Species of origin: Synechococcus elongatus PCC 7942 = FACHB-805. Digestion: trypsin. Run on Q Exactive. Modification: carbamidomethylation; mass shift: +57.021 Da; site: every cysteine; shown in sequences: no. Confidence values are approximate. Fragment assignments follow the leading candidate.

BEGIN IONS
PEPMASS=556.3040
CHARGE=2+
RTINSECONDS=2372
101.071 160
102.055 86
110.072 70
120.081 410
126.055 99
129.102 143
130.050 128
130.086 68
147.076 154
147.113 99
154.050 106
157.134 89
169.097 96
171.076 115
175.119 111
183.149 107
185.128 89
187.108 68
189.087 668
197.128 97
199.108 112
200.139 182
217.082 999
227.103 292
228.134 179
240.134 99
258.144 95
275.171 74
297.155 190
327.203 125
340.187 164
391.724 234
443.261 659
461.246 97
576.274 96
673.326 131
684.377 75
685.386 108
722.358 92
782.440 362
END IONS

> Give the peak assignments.
147.113  y_1
275.171  y_2
443.261  y_4
685.386  y_6
782.440  y_7
391.724  y_7++
217.082  b_2
129.102  y_1-H2O
130.086  y_1-NH3
258.144  y_2-NH3
189.087  a_2
169.097  int(PA)
199.108  int(PE-CO)
227.103  int(PE)
297.155  int(PAQ)
340.187  int(ELP)
101.071  imm Q
102.055  imm E

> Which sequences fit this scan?
SELPELPAQK, probability 0.99

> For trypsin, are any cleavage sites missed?
No site was missed.

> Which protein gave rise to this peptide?
Aspartyl/glutamyl-tRNA(Asn/Gln) amidotransferase subunit B (gatB, Q31S19), residues 310 to 319 (not unique: other genes encoding it, 1).

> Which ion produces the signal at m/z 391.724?
You are looking at y_7++ at m/z 391.724, which corresponds to the last 7 residues (PELPAQK), charge 2+.

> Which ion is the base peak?
Peak at m/z 217.082, assigned b_2: the first 2 residues (SE), charge 1+.